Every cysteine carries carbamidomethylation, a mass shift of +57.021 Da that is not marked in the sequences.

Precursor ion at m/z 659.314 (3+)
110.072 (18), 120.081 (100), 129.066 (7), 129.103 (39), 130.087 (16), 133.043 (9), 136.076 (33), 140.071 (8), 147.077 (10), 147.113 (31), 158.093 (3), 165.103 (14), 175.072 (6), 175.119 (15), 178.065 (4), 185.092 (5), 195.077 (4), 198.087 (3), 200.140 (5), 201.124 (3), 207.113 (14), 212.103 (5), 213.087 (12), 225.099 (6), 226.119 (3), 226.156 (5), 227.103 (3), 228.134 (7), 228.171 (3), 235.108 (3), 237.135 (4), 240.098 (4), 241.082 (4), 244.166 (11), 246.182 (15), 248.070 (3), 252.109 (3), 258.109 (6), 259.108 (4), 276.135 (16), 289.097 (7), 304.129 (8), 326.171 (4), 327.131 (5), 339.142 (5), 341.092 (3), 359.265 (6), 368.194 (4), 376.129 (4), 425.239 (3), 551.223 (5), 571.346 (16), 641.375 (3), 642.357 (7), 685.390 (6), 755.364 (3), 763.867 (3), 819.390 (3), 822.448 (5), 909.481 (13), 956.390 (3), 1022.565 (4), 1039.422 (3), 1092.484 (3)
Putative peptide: SSFQESCQISHNPDIVK
Reliability: very high, 99%
Next best: -
Modifications: only the fixed ones
Formula: C83H130N24O30S
Share of listed intensity explained: 71%
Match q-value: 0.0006
Source protein: Cobl-like 1 (Cobll1, B1AZ26)
Location: 262-278
Species: Mus musculus
Order taken from the database: F3-Q4, E5-Q8, P13-D14
What each peak is: y1 = 147.113 | y2 = 246.182 | y3 = 359.265 | y5 = 571.346 | y6 = 685.390 | y7 = 822.448 | y8 = 909.481 | y9 = 1022.565 | y13++ = 763.867 | b2 = 175.072 | y1-H2O = 129.103 | y1-NH3 = 130.087 | y2-H2O = 228.171 | y14-NH3++ = 819.390 | b3-H2O = 304.129 | a2 = 147.077 | internal-PD-CO = 185.092 | internal-IS = 201.124 | internal-SF-CO = 207.113 | internal-NP = 212.103 | internal-PD = 213.087 | internal-SH = 225.099 | internal-SF = 235.108 | internal-QE-H2O = 240.098 | internal-SC = 248.070 | internal-HN = 252.109 | internal-QE = 258.109 | internal-FQ = 276.135 | internal-CQ = 289.097 | internal-PDI = 326.171 | internal-NPD = 327.131 | internal-SHN = 339.142 | internal-SCQ = 376.129 | internal-PDIV = 425.239 | immonium H = 110.072 | immonium F = 120.081 | immonium C(cam) = 133.043

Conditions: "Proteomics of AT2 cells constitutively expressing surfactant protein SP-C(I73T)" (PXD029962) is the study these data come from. The material is from Mus musculus. The sample: strain: C57BL/6J; material: isolated lung alveolar type 2 cells; genotype: Sftpc I73T knock-in (I73T/CreERT). Proteolytic enzyme: trypsin. Peptides were fragmented with HCD and the spectra were recorded on Q Exactive HF.